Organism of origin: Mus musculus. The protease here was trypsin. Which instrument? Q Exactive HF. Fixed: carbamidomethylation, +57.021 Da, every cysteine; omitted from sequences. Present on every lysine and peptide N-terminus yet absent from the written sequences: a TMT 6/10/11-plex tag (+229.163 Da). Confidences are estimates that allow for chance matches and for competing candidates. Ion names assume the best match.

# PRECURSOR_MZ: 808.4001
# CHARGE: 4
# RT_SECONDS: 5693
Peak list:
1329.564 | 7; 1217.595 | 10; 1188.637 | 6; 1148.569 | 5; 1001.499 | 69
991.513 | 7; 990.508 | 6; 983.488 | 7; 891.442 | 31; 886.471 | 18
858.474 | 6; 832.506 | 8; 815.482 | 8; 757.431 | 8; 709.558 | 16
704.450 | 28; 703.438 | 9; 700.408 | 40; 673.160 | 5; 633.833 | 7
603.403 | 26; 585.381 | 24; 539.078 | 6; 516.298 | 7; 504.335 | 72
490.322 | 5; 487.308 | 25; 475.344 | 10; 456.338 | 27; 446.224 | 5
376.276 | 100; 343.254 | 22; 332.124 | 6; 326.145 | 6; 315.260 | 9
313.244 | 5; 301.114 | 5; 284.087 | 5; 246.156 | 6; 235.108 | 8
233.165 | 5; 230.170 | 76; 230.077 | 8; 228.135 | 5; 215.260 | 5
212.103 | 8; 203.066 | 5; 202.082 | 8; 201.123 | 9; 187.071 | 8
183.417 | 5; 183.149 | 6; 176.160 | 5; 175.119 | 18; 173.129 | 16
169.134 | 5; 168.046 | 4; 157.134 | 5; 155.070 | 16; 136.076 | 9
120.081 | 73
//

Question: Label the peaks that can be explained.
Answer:
mz,ion
376.276,y(1)+ +K
504.335,y(2)+ +Q
603.403,y(3)+ +V
704.450,y(4)+ +T
832.506,y(5)+ +Q
343.254,b(1)+ +L
456.338,b(2)+ +L
585.381,b(3)+ +E
700.408,b(4)+ +D
757.431,b(5)+ +G
886.471,b(6)+ +E
1001.499,b(7)+ +D
1148.569,b(8)+ +F
487.308,y(2)-NH3+
815.482,y(5)-NH3+
983.488,b(7)-H2O+
1217.595,b(9)-H2O+
315.260,a(1)+
858.474,a(6)+
173.129,internal SL-CO
187.071,internal GE
201.123,internal SL
202.082,internal SN
203.066,internal DS
228.135,internal LN
230.077,internal ND
235.108,internal FS
301.114,internal NDA
120.081,imm(F)
230.170,tag ion

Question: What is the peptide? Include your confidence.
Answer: LLEDGEDFSLNDALDSSNSM[+15.9949]QTVQK (prob. 99%)

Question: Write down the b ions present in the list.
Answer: b1, b2, b3, b4, b5, b6, b7 and b8.

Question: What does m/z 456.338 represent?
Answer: The peak at m/z 456.338 is assigned to b(2)+, which represents the first 2 residues (LL), charge 1+.